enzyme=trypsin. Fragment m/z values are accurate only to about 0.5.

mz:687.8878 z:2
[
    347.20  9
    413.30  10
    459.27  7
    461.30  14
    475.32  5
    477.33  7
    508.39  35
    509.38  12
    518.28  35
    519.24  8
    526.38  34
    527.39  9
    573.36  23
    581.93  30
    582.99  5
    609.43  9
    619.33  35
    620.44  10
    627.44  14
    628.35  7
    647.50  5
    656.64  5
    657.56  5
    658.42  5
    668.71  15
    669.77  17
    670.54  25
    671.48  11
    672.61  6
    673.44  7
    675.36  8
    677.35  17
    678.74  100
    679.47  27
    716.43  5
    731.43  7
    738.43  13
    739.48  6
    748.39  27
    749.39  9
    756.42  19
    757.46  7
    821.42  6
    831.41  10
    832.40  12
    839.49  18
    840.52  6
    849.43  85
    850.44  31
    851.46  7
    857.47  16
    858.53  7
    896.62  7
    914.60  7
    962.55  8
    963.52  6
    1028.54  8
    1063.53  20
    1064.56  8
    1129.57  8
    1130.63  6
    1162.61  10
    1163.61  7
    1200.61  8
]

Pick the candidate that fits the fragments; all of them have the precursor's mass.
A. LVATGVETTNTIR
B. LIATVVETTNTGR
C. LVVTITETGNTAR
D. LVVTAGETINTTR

LVVTITETGNTAR, labeled C. The matched b and y ions number 4 for A, 1 for B, 19 for C and 7 for D.

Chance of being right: 99%
Annotation: y3 347.20, y4 461.30, y5 518.28, y6 619.33, y7 748.39, y8 849.43, y9 962.55, y10 1063.53, y11 1162.61, y11^2+ 581.93, b4 413.30, b5 526.38, b6 627.44, b7 756.42, b8 857.47, b9 914.60, b10 1028.54, b11 1129.57, b12 1200.61, y7-NH3 731.43, y8-H2O 831.41, y8-NH3 832.40, b5-H2O 508.39, b6-H2O 609.43, b7-H2O 738.43, b8-H2O 839.49, b9-H2O 896.62, prec-H2O^2+ 678.74, b5-H2O 13C 509.38, y5 13C 519.24, b5 13C 527.39, y6 13C 620.44, b6 13C 628.35, y7 13C 749.39, b7 13C 757.46, y8 13C 850.44, b8 13C 858.53, y9 13C 963.52, y10 13C 1064.56, b11 13C 1130.63, y11 13C 1163.61